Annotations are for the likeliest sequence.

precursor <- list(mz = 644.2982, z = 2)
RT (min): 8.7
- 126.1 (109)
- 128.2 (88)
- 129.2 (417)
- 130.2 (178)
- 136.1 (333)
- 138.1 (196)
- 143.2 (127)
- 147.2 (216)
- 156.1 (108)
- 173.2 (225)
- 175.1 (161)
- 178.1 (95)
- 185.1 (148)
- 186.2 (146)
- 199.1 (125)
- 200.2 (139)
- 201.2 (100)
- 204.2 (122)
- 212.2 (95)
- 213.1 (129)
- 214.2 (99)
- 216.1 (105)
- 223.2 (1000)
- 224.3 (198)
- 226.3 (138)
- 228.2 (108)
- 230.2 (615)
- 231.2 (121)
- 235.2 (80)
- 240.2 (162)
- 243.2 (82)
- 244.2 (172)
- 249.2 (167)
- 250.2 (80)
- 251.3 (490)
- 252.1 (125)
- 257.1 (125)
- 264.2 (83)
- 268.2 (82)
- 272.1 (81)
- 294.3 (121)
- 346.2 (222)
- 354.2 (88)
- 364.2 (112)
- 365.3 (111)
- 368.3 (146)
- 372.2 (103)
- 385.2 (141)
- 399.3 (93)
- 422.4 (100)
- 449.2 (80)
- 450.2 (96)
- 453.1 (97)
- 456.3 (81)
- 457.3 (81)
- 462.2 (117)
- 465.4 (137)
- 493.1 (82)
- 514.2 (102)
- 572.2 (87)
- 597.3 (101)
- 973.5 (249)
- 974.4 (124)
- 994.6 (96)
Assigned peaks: 147.2 y1, 294.3 y2, 251.3 b2, 364.2 b3, 493.1 b4, 129.2 y1-18, 346.2 b3-18, 223.2 a2
Assignment: HILEEENEM[Oxidation]K [near certain]
Theoretical neutral mass: 1286.5813 Da; Mass error: +0.4 ppm; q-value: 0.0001; Protein match: Small ribosomal subunit protein mS25 (411924, A0A7M7GP01); Position in protein: 112-121; Taxon: Apis mellifera; Neutral mass: 1286.582 Da

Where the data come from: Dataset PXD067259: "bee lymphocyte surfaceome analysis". Sample: Apis mellifera. Sample conditions: material: hemocytes; extract: cell-surface tryptic shaving peptides. Peptides were produced with trypsin as the protease. Acquired on Orbitrap Exploris 240 with HCD. Fragments were measured at unit resolution, so match them within 0.5 m/z.